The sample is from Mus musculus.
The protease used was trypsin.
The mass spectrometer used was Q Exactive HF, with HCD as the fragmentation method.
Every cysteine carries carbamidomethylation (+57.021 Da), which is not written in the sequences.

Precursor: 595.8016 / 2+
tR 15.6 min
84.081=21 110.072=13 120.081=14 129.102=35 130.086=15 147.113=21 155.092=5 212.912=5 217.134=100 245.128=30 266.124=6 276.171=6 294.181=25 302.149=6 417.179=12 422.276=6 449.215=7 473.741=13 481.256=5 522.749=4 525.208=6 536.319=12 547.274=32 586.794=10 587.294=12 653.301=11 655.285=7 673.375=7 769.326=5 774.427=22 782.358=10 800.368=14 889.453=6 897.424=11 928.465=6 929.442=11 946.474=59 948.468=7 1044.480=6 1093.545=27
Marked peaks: y1 +K = 147.11, y2 +F = 294.18, y3 +K = 422.28, y4 +N = 536.32, y5 +H = 673.38, y6 +T = 774.43, y7 +N[+0.9840] = 889.45, y8 +G = 946.47, y8 2+ = 473.74, y9 +F = 1093.55, y9 2+ = 547.27, b2 +PF = 245.13, b3 +G = 302.15, b4 +N[+0.9840] = 417.18, b6 +TH = 655.29, b7 +N = 769.33, b8 +K = 897.42, b8 2+ = 449.22, b9 +F = 1044.48, b9 2+ = 522.75, y1-H2O = 129.10, y1-NH3 = 130.09, y2-H2O = 276.17, y8-H2O = 928.47, y8-NH3 = 929.44, a2 = 217.13, prec-H2O 2+ = 586.79, prec-NH3 2+ = 587.29, imm K-NH3 = 84.08, imm H = 110.07, imm F = 120.08
Peptide call: PFGN[+0.9840]THNKFK
Match confidence: firm
Precursor mass error: +0.5 ppm
Backbone bonds with an ion: 9 of 9
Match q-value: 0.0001
From protein: Creatine kinase M-type (Ckm, P07310)
Location: 2-11
Protein's organism: Mus musculus